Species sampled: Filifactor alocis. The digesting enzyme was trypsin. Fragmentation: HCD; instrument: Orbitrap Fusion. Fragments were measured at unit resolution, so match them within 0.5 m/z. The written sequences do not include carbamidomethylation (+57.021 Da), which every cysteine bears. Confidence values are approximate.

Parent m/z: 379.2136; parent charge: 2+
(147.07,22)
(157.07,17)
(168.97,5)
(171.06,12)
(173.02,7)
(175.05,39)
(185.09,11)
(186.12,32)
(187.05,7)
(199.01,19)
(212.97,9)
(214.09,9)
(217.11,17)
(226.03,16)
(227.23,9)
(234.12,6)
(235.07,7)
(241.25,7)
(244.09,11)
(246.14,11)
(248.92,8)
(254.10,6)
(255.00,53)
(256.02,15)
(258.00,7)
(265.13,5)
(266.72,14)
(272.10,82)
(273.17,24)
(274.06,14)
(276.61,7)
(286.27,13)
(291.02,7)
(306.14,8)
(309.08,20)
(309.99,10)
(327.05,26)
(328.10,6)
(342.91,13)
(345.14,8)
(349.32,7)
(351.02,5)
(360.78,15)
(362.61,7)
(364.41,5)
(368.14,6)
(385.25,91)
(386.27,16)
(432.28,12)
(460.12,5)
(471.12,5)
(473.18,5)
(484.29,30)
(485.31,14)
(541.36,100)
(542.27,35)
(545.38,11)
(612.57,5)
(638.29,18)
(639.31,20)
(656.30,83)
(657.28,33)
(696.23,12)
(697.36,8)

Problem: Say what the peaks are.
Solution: y1 +R at 175.05 | y2 +P at 272.10 | y3 +L at 385.25 | y4 +V at 484.29 | y5 +G at 541.36 | y6 +D at 656.30 | b2 +TD at 217.11 | b3 +G at 274.06 | y1-H2O at 157.07 | y2-H2O at 254.10 | y3-NH3 at 368.14 | y6-H2O at 638.29 | y6-NH3 at 639.31 | b2-H2O at 199.01 | a3 at 246.14 | y3 M+1 at 386.27 | y5 M+1 at 542.27 | y6 M+1 at 657.28

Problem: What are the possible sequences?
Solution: TDGVLPR - 99%